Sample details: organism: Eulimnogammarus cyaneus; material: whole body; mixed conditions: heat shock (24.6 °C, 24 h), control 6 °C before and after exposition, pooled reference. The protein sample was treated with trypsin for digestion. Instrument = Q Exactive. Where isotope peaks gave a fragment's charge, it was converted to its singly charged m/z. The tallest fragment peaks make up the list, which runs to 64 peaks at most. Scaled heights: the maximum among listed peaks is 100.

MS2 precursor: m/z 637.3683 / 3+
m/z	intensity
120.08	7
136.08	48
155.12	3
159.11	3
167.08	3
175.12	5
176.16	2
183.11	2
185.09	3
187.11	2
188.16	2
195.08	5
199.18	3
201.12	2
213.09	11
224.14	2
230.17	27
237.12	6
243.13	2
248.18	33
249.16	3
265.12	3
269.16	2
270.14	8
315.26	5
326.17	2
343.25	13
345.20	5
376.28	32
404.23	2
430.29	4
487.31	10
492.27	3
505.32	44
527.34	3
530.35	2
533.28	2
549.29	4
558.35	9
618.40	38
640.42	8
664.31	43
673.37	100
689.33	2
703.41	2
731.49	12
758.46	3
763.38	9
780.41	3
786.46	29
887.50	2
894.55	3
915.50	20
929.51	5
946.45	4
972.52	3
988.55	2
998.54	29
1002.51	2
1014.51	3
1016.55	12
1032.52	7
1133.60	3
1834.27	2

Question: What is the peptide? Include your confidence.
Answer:
#1 [TMT6plex]-LSGADIETYLLEK[TMT6plex]	0.99

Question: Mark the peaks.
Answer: 673.37 is b5, 136.08 is imm(Y), 505.32 is y2, 618.40 is y3, 376.28 is y1, 786.46 is b6, 998.54 is b8-H2O, 230.17 is whole tag, 915.50 is b7, 343.25 is b1, 731.49 is y4, 1016.55 is b8, 487.31 is b3, 558.35 is b4, 237.12 is internal-TY-CO, 315.26 is a1, 430.29 is b2, 894.55 is y5, 265.12 is internal-TY, 758.46 is a6, 887.50 is a7, 530.35 is a4, 243.13 is internal-IE, 988.55 is a8

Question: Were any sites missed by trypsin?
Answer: No site was missed.

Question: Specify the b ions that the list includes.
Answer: b1, b2, b3, b4, b5, b6, b7 and b8.